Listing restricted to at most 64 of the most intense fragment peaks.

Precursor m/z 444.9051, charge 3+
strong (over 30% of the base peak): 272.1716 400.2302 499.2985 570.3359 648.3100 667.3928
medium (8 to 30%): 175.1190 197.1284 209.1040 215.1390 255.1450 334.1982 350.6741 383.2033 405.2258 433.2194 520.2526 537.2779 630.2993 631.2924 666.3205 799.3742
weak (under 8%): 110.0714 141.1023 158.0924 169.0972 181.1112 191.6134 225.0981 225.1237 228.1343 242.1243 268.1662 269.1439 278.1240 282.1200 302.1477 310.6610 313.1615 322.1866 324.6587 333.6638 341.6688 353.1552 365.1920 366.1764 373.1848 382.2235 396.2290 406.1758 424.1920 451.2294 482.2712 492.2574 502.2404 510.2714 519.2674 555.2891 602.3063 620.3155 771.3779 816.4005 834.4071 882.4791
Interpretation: ELAHSQPAVQPR (prob. 99%)
Modified residues: none
Monoisotopic mass: 1331.6946 Da
Precursor error: -0.8 ppm
Explained intensity: 80%
Bonds covered: 8 of 11
Residues the ladder does not order: E1-A3, S5-Q6
Fragment annotation: 175.1190 (y1 +R); 272.1716 (y2 +P); 400.2302 (y3 +Q); 499.2985 (y4 +V); 570.3359 (y5 +A); 667.3928 (y6 +P); 334.1982 (y6(2+)); 882.4791 (y8 +SQ); 510.2714 (y9(2+) +H); 451.2294 (b4); 666.3205 (b6 +SQ); 333.6638 (b6(2+)); 834.4071 (b8 +PA); 158.0924 (y1-17); 255.1450 (y2-17); 383.2033 (y3-17); 482.2712 (y4-17); 537.2779 (y10-17(2+)); 225.1237 (b2-18); 433.2194 (b4-18); 520.2526 (b5-18); 648.3100 (b6-18); 324.6587 (b6-18(2+)); 373.1848 (b7-18(2+)); 816.4005 (b8-18); 215.1390 (a2); 141.1023 (int. PA-28); 169.0972 (int. PA); 209.1040 (int. AH); 225.0981 (int. HS); 228.1343 (int. VQ); 268.1662 (int. PAV); 322.1866 (int. LAH); 353.1552 (int. HSQ); 424.1920 (int. AHSQ); 110.0714 (imm(H))

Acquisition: Sample details: run type: standard. Precursor fragmentation: HCD. Sample: chemically synthesised peptides.